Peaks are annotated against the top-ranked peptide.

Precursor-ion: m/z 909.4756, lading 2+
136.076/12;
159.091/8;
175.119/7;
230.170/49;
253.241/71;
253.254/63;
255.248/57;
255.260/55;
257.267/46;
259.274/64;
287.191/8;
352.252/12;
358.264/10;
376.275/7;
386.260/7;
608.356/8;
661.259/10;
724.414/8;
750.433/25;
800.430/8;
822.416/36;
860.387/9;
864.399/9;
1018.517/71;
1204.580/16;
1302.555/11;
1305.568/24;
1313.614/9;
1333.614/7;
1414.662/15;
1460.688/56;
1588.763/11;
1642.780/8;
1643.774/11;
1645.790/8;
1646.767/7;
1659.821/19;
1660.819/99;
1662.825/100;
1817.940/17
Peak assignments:
y1: 376.275
y7: 1204.580
y8: 1333.614
b1: 287.191
b2: 386.260
b6: 822.416
a2: 358.264
parent: 1817.940
imm Y: 136.076
whole tag: 230.170
Assignment: (+229.16)-GVVEADFYYFK(+229.16) and a sodium ion in place of a proton (+21.982 Da), position not fixed by the fragments
Probability correct: 40%
Next best: none in contention
Measured neutral mass: 1816.937 Da

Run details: Material from Mytilus galloprovincialis was analysed. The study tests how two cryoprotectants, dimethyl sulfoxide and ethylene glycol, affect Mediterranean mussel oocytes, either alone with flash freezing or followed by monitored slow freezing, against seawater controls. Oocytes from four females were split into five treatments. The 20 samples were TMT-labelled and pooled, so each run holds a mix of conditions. Sample conditions: material: oocytes; multiplexed conditions: seawater control, DMSO 1.5 M, ethylene glycol 1.5 M, each cryoprotectant with flash freezing or monitored slow freezing; fraction: 5. The proteins had been digested by trypsin. Measured on LTQ Orbitrap Elite.